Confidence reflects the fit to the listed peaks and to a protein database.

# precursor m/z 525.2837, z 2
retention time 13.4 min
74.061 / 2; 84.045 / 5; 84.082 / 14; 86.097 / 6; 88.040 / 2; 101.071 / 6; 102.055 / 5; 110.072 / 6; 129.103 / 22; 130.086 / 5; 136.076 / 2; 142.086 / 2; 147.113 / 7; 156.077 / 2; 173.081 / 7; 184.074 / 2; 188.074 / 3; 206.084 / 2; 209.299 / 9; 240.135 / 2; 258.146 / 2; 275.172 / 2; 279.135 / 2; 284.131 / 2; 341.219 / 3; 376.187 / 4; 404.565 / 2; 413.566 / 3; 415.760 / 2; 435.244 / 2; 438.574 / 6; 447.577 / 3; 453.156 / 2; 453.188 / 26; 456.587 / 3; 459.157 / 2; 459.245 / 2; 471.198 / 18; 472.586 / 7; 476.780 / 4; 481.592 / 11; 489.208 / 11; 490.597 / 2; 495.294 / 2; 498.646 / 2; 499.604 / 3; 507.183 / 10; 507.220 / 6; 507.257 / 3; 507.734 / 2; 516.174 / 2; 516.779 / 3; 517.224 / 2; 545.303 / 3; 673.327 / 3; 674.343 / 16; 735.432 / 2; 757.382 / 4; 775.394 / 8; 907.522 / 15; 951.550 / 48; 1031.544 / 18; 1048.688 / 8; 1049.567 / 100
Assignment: SRTSLETQK
Confidence: highly likely
Formula: C42H76N14O17
Calculated monoisotopic mass: 1048.5513 Da
Precursor error: +1.5 ppm
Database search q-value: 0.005
Neutral mass: 1048.553 Da
Residues the ladder does not order: S1-L5
Matched peaks:
129.10 → y1-H2O
674.34 → b6
84.08 → immonium K-NH3
775.39 → b7
147.11 → y1
101.07 → immonium Q
86.10 → immonium L/I
130.09 → y1-NH3
102.06 → immonium E
84.05 → immonium E-H2O
757.38 → b7-H2O
545.30 → b5
258.15 → y2-NH3
275.17 → y2
74.06 → immonium T

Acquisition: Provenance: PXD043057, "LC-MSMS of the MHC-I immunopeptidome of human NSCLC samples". The sample was taken from Homo sapiens. Sample details: material: lung tumor tissue; clinical group: non-small cell lung carcinoma; extract: MHC class I immunoprecipitation (W6/32), eluted peptides. Prep note: protease digestion skipped. Instrument of acquisition: orbitrap.